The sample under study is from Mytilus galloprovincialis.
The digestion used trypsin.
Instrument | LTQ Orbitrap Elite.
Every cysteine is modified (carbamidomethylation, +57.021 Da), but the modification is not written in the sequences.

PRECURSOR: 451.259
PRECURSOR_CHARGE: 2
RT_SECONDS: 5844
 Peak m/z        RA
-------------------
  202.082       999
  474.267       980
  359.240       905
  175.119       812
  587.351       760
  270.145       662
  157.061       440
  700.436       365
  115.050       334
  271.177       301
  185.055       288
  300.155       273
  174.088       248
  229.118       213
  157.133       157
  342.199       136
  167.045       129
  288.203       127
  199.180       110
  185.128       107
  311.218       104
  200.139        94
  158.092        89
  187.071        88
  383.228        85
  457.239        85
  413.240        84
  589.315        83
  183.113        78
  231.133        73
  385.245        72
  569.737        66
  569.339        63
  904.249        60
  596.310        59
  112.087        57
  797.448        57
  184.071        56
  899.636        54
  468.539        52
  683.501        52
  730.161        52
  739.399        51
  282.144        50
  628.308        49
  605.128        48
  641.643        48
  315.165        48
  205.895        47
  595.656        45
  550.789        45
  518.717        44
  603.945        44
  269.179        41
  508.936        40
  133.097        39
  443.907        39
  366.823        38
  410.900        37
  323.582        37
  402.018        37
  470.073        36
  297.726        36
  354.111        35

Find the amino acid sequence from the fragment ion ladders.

Precursor: m/z 451.259; charge: 2+; neutral mass: 900.503 Da.

y series, read from the C-terminus, beginning at water plus a proton (19.018):
y1 175.119: +156.101 = R
y2 288.203: +113.084 = L/I
y3 359.240: +71.037 = A
y4 474.267: +115.027 = D
y5 587.351: +113.084 = L/I
y6 700.436: +113.085 = L/I
What is left from the last y ion to MH+: 201.07 = maybe N + S; order not shown

b series read N-terminus first; origin at a proton (1.007):
b2 202.082: +201.075 = maybe N + S; order not shown
b3 315.165: +113.083 = L/I

That gives <gap 201.075>LLDALR; these steps do not settle the rest. L is written for L/I.

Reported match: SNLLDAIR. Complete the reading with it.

SN accounts for the 201.075 gap (calc. 201.075).
Its calculated mass is 900.503 Da, and the precursor gives 900.503.

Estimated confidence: confident, 99%
Fragment assignments: y(1)+ 175.119; y(2)+ 288.203; y(3)+ 359.240; y(4)+ 474.267; y(5)+ 587.351; y(6)+ 700.436; b(2)+ 202.082; b(3)+ 315.165; y(1)-NH3+ 158.092; y(2)-NH3+ 271.177; y(4)-NH3+ 457.239; y(5)-H2O+ 569.339; y(7)-NH3+ 797.448; b(2)-H2O+ 184.071; b(2)-NH3+ 185.055; b(6)-H2O+ 596.310; a(2)+ 174.088; AI-CO internal 157.133; AI internal 185.128; DA internal 187.071; LD internal 229.118; LDA internal 300.155; LLD internal 342.199; LLDA internal 413.240; R-NH3 immonium 112.087